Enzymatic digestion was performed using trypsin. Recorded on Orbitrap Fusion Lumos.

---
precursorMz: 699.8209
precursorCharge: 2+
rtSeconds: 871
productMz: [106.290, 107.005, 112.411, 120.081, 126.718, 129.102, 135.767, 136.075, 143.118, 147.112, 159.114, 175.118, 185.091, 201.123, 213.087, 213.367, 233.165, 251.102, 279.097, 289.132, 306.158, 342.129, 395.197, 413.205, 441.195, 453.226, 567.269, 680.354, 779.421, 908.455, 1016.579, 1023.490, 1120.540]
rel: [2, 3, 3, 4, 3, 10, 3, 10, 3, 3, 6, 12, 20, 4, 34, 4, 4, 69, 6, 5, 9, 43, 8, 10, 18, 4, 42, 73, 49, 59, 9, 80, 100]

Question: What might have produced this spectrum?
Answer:
* DYPDEVINFMR: 99%

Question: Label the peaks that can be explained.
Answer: y1 +R at 175.118, y2 +M at 306.158, y3 +F at 453.226, y4 +N at 567.269, y5 +I at 680.354, y6 +V at 779.421, y7 +E at 908.455, y8 +D at 1023.490, y9 +P at 1120.540, b2 +DY at 279.097, y2-NH3 at 289.132, a2 at 251.102, int(PD-CO) at 185.091, int(PD) at 213.087, int(PDE) at 342.129, int(PDEV) at 441.195, imm. F at 120.081, imm. Y at 136.075

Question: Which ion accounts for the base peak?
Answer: The peak at m/z 1120.540 is assigned to y9, which represents the last 9 residues (PDEVINFMR), charge 1+.